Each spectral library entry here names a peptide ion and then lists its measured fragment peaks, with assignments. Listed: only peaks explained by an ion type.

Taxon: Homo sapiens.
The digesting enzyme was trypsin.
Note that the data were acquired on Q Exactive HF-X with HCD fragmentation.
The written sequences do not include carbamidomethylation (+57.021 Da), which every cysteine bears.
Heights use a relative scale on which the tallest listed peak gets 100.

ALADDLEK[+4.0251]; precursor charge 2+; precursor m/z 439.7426
201.123:3 int. DL-28; 215.140:2 int. LE-28; 229.119:2 int. DL; 243.135:3 int. LE; 262.169:12 y2-18; 280.181:12 y2
302.099:25 int. ADD; 344.146:4 int. DDL; 393.266:9 y3; 404.218:2 y7^2; 415.182:8 int. LADD; 508.290:15 y4
623.318:18 y5; 676.352:2 y6-18; 694.356:100 y6; 807.443:8 y7
Estimated probability: 0.99

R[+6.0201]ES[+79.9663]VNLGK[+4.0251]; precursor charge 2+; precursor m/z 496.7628
208.160:34 y2; 287.657:2 b5-98^2; 292.172:11 b2; 321.245:9 y3; 361.194:11 b3-98; 435.289:3 y4
447.775:100 parent-98^2; 460.263:12 b4-98; 488.253:4 parent-17^2; 534.359:3 y5; 574.306:26 b5-98; 603.382:2 y6-98
672.283:25 b5; 687.390:15 b6-98; 744.412:23 b7-98; 757.373:6 a6; 785.368:6 b6; 842.390:6 b7
Estimated probability: 0.99

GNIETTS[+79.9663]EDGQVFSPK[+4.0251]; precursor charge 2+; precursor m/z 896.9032
230.180:42 y2-18; 248.191:84 y2; 257.162:45 a3; 285.156:80 b3; 335.223:100 y3; 386.207:21 a4
414.201:28 b4; 482.292:50 y4; 498.223:19 b5-17; 515.250:21 b5; 581.361:28 y5; 766.441:56 y7
864.451:18 y8-17; 881.471:98 y8; 1010.518:31 y9; 1079.538:51 y10-98; 1177.519:35 y10; 1180.587:58 y11-98
1281.632:47 y12-98; 1379.609:27 y12; 1410.667:21 y13-98
Estimated probability: 0.95